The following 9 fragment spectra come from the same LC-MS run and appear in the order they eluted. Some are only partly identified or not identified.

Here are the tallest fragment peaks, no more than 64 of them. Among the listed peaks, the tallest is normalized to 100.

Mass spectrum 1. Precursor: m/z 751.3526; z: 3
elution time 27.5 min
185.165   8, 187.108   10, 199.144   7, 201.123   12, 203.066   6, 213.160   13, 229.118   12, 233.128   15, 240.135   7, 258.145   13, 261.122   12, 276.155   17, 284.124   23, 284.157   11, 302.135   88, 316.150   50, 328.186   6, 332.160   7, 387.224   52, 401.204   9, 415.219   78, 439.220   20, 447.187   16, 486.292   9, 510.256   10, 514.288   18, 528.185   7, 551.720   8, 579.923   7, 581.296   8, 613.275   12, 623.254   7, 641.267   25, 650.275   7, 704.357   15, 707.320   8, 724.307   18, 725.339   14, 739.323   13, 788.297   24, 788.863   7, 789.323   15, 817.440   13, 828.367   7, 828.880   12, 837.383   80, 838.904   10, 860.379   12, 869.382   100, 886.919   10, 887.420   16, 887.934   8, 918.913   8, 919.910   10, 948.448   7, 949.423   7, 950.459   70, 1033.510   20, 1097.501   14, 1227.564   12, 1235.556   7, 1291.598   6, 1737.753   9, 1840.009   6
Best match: VSDLVPYADGHM[Oxidation]PQGSAAYEK at M+1, 0.95
Theoretical neutral mass: 2250.0263 Da
Protein: Pyruvate:ferredoxin oxidoreductase (nifJ, B0MBA7)
Observed mass: 2251.036 Da (M+1 peak)
Fragment matches: y2 +EK = 276.16, y3 +Y = 439.22, y4 +A = 510.26, y5 +A = 581.30, y9 = 950.46, y10 +M[Oxidation] = 1097.50, y14(2+) = 739.32, y16 +PY = 1737.75, y16(2+) = 869.38, y17(2+) +V = 918.91, b2 +VS = 187.11, b3 +D = 302.14, b4 +L = 415.22, b5 +V = 514.29, y2-18 = 258.15, y14-64(2+) = 707.32, y16-64(2+) = 837.38, y16-18(2+) = 860.38, y17-64(2+) = 886.92, b3-18 = 284.12, a4 = 387.22, a5 = 486.29, int(LV-28) = 185.17, int(DL-28) = 201.12, int(SD) = 203.07, int(LV) = 213.16, int(DL) = 229.12, int(PY-28) = 233.13, int(PY) = 261.12, int(SDL) = 316.15, int(DLV) = 328.19, int(PYA) = 332.16, int(PYAD) = 447.19, int(PYADGH) = 641.27, y17-64(2+) iso1 = 887.42

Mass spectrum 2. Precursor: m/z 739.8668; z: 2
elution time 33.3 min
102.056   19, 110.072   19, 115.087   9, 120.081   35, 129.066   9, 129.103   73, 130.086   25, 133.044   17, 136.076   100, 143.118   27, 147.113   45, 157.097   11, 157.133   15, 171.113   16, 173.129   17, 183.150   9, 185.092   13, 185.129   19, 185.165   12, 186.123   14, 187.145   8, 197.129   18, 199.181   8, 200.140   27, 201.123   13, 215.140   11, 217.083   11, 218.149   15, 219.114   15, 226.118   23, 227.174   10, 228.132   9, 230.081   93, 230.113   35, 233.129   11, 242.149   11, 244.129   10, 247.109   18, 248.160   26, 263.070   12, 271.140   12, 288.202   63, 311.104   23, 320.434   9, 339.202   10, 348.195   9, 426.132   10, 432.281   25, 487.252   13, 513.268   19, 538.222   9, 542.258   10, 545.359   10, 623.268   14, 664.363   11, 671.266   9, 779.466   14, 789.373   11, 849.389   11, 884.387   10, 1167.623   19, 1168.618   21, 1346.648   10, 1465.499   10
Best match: YM[Oxidation]DSSVAYIAITK at M+1, 0.99
Theoretical neutral mass: 1476.7170 Da
Protein: PTS system, Lactose/Cellobiose specific IIB subunit (ANACAC_02150, B0MFQ1)
Observed mass: 1477.719 Da (M+1 peak)
Fragment matches: y1 +K = 147.11, y2 +T = 248.16, y4 +AI = 432.28, y7 +AYI = 779.47, y11 = 1167.62, b2 +YM[Oxidation] = 311.10, b3 +D = 426.13, y1-18 = 129.10, y1-17 = 130.09, b2-64 = 247.11, Imm-Y = 136.08, y11 iso1 = 1168.62

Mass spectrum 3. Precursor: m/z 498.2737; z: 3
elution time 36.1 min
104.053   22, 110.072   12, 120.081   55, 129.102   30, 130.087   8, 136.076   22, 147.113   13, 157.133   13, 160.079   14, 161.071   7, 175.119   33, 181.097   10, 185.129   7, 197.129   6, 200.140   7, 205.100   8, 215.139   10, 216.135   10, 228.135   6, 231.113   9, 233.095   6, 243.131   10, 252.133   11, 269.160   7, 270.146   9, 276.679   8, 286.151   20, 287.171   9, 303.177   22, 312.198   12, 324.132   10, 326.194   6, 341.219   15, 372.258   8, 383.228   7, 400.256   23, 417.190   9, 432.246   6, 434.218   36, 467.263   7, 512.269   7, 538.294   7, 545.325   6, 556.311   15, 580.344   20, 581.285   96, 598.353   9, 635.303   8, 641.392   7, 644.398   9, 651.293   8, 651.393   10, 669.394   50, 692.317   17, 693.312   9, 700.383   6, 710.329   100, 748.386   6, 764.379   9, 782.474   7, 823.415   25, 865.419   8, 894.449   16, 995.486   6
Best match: SKAIPTAIEFMQR at M+1, 0.98
Theoretical neutral mass: 1490.7915 Da
Protein: Glycolate oxidase, subunit GlcD (ANACAC_01353, B0MCR1)
Observed mass: 1491.799 Da (M+1 peak)
Fragment matches: y1 +R = 175.12, y2 +Q = 303.18, y3 +M = 434.22, y4 +F = 581.29, y5 +E = 710.33, y6 +I = 823.42, y7 +A = 894.45, y8 +T = 995.49, b2 +SK = 216.14, b3 +A = 287.17, b4 +I = 400.26, b6 +PT = 598.35, b7 +A = 669.39, b8 +I = 782.47, y2-17 = 286.15, y3-17 = 417.19, y5-18 = 692.32, y5-17 = 693.31, b3-18 = 269.16, b3-17 = 270.15, b4-17 = 383.23, b6-18 = 580.34, b7-18(2+) = 326.19, a4 = 372.26, int(AI-28) = 157.13, int(AI) = 185.13, int(KA) = 200.14, int(PTAIE) = 512.27, Imm-M = 104.05, Imm-F = 120.08

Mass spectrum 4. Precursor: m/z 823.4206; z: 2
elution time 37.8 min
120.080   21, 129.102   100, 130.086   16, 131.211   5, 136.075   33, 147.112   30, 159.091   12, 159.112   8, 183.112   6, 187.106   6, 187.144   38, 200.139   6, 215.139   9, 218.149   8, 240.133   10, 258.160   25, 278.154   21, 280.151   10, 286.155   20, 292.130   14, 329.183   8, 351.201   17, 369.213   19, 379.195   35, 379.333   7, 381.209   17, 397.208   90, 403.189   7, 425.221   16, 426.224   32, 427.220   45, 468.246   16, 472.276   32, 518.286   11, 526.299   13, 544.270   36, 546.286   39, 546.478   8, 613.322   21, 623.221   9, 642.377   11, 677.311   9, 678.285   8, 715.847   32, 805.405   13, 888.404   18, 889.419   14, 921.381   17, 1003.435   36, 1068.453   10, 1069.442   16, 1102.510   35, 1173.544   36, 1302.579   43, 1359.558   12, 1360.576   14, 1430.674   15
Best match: TLKEAVDSAFDSYAK at M+1, 0.90
Theoretical neutral mass: 1643.8043 Da
Protein: Tryptophan synthase beta chain (trpB, B0MDJ5)
Observed mass: 1644.827 Da (M+1 peak)
Fragment matches: y1 +K = 147.11, y2 +A = 218.15, y3 +Y = 381.21, y4 +S = 468.25, y8 = 888.40, y9 +D = 1003.44, y10 +V = 1102.51, y11 +A = 1173.54, y12 +E = 1302.58, y13 +K = 1430.67, y13(2+) = 715.85, b2 +TL = 215.14, b4 +KE = 472.28, b6 +AV = 642.38, y1-18 = 129.10, y1-17 = 130.09, y2-18 = 200.14, a2 = 187.14, int(KEA) = 329.18, Imm-F = 120.08, Imm-Y = 136.08

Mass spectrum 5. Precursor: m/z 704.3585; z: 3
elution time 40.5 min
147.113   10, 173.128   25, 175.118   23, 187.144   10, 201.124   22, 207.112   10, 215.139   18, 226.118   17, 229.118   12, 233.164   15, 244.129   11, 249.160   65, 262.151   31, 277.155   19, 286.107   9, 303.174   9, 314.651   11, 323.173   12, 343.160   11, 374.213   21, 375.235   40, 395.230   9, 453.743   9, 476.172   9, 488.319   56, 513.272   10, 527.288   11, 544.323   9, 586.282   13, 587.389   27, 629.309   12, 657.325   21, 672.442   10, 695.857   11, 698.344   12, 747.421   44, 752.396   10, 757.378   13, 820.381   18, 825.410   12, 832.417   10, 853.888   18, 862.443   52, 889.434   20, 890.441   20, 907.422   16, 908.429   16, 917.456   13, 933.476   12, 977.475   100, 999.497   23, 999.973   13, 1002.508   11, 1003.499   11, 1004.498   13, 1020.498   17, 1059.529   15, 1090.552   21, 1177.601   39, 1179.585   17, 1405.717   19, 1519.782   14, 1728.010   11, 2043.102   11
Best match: IYADKDGGISIDDC[Carbamidomethyl]VLISR at M+1, 0.99
Theoretical neutral mass: 2109.0412 Da
Protein: Ribosome maturation factor RimP (rimP, B0MD28)
Observed mass: 2110.054 Da (M+1 peak)
Fragment matches: y1 +R = 175.12, y2 +S = 262.15, y3 +I = 375.24, y4 +L = 488.32, y5 +V = 587.39, y6 +C[Carbamidomethyl] = 747.42, y6(2+) = 374.21, y7 +D = 862.44, y8 +D = 977.48, y9 +I = 1090.55, y10 +S = 1177.60, y17(2+) = 917.46, b2 +IY = 277.16, b8 = 820.38, b9 +I = 933.48, b10 +S = 1020.50, a2 = 249.16, precursor-17(3+) = 698.34, int(IS-28) = 173.13, int(IS) = 201.12, int(ID) = 229.12, int(DK) = 244.13, int(DGGI) = 343.16

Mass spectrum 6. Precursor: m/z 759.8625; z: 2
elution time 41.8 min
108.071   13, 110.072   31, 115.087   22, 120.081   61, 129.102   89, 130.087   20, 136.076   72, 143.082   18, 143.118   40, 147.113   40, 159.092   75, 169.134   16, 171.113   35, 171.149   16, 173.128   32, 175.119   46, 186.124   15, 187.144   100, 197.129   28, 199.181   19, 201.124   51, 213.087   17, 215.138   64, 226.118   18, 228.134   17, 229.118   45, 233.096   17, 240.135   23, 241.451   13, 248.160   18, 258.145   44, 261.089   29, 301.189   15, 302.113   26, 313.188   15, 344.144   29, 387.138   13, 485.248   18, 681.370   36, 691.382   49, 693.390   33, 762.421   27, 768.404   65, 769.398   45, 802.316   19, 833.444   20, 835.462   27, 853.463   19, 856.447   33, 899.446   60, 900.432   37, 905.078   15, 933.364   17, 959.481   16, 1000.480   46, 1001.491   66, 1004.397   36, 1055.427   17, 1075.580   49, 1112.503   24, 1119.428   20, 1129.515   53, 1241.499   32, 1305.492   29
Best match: LGSMETMSPVYFR at M+1, 0.99
Theoretical neutral mass: 1516.7054 Da
Protein: inorganic diphosphatase (ANACAC_00651, B0MAS5)
Observed mass: 1517.710 Da (M+1 peak)
Fragment matches: y1 +R = 175.12, y3 +YF = 485.25, y5 +PV = 681.37, y6 +S = 768.40, y7 +M = 899.45, y8 +T = 1000.48, b2 +LG = 171.11, b3 +S = 258.15, y9-17 = 1112.50, b3-18 = 240.14, a2 = 143.12, Imm-F = 120.08, Imm-Y = 136.08, y8 iso1 = 1001.49

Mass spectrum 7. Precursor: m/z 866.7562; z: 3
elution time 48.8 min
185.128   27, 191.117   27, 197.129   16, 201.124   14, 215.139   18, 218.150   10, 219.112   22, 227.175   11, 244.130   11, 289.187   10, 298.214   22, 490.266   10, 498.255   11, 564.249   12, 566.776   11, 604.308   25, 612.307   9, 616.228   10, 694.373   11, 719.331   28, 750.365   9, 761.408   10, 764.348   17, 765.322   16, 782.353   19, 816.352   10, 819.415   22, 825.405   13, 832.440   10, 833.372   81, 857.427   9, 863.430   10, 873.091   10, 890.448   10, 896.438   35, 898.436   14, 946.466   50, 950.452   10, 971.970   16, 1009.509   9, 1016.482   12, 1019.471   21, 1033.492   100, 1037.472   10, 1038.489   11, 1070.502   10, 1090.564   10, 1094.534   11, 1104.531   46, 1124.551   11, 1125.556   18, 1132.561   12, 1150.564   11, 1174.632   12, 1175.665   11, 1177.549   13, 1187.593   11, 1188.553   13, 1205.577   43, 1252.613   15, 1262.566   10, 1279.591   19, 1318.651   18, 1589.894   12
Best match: AFFSNTNPASLELTASINDNSNAAK at M+1, 0.99
Theoretical neutral mass: 2596.2405 Da
Protein: Repeat protein (ANACAC_01693, B0MDQ0)
Observed mass: 2597.247 Da (M+1 peak)
Fragment matches: y2 +AK = 218.15, y3 +A = 289.19, y5 +SN = 490.27, y6 +N = 604.31, y7 +D = 719.33, y8 +N = 833.37, y9 +I = 946.47, y10 +S = 1033.49, y11 +A = 1104.53, y12 +T = 1205.58, y13 +L = 1318.65, b2 +AF = 219.11, b7 = 782.35, b9 +PA = 950.45, b10 +S = 1037.47, b11 +L = 1150.56, b12 +E = 1279.59, y2-17 = 201.12, y8-17 = 816.35, y10-17 = 1016.48, y12-17 = 1188.55, b7-18 = 764.35, b7-17 = 765.32, b10-18 = 1019.47, b11-18 = 1132.56, b12-17 = 1262.57, a2 = 191.12, int(LT-18) = 197.13, int(LT) = 215.14, int(PASLE) = 498.26

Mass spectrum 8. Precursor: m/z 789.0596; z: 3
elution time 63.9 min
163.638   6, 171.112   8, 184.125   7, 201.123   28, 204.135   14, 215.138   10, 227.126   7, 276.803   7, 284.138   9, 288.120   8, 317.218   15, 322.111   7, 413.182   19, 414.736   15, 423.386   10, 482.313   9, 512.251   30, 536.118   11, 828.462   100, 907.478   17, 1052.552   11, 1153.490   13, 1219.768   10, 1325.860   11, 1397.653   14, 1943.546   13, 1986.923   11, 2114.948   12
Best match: AVNTSDFMTADAAQIPWEVLGK at M+1, 0.60; another sequence or form, 0.40
Observed mass: 2364.157 Da (M+1 peak)
Fragment matches: y2 +GK = 204.14, y3 +L = 317.22, y7 = 828.46, y7(2+) = 414.74, b2 +AV = 171.11, b11 = 1153.49, int(TAD) = 288.12, int(PWE) = 413.18, int(PWEV) = 512.25

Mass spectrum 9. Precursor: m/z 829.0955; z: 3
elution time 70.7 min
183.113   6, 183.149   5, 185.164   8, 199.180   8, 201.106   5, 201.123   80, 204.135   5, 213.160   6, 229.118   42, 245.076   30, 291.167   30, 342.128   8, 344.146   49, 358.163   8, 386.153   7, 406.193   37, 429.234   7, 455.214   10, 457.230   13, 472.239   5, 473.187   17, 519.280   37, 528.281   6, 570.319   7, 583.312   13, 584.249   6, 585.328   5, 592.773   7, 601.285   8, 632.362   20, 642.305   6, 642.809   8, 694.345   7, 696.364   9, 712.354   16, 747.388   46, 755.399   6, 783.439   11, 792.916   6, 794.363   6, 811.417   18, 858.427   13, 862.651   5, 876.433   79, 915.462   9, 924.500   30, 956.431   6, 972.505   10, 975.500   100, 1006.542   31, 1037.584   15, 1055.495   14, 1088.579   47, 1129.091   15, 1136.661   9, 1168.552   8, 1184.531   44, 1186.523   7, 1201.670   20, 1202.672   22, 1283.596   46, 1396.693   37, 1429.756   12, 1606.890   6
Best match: DLDEPIEDKEVLIVEDIIDSGK at M+1, 0.99
Theoretical neutral mass: 2483.2530 Da
Protein: Hypoxanthine phosphoribosyltransferase (hpt, B0MEQ8)
Observed mass: 2484.265 Da (M+1 peak)
Fragment matches: y2 +GK = 204.14, y3 +S = 291.17, y4 +D = 406.19, y5 +I = 519.28, y6 +I = 632.36, y7 +D = 747.39, y8 +E = 876.43, y9 +V = 975.50, y10 +I = 1088.58, y11 +L = 1201.67, y18(2+) = 1006.54, b2 +DL = 229.12, b3 +D = 344.15, b4 +E = 473.19, b9 = 1055.50, b10 +E = 1184.53, b10(2+) = 592.77, b11 +V = 1283.60, b11(2+) = 642.31, b12 +L = 1396.69, b13(2+) +I = 755.40, y8-18 = 858.43, b7-18 = 794.36, b10-17(2+) = 584.25, a2 = 201.12, int(VL-28) = 185.16, int(VL) = 213.16, int(DE) = 245.08, int(DEP) = 342.13, int(LDE) = 358.16, int(IIDS) = 429.23, int(LDEP) = 455.21, int(IVED) = 457.23, int(DKEV) = 472.24, int(PIEDK) = 583.31, int(PIEDKE) = 712.35, b11(2+) iso1 = 642.81, y11 iso1 = 1202.67

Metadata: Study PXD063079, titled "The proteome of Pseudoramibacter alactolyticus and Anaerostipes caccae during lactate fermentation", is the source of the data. Organisms in this study: Anaerostipes caccae and Pseudoramibacter alactolyticus. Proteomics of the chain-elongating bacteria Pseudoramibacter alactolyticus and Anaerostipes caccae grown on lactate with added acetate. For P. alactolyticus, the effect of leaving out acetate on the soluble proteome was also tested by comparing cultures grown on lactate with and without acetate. Recorded for this sample: material: cells; time: mid-exponential phase. Digestion protease: trypsin. Data were collected with HCD fragmentation on Q Exactive.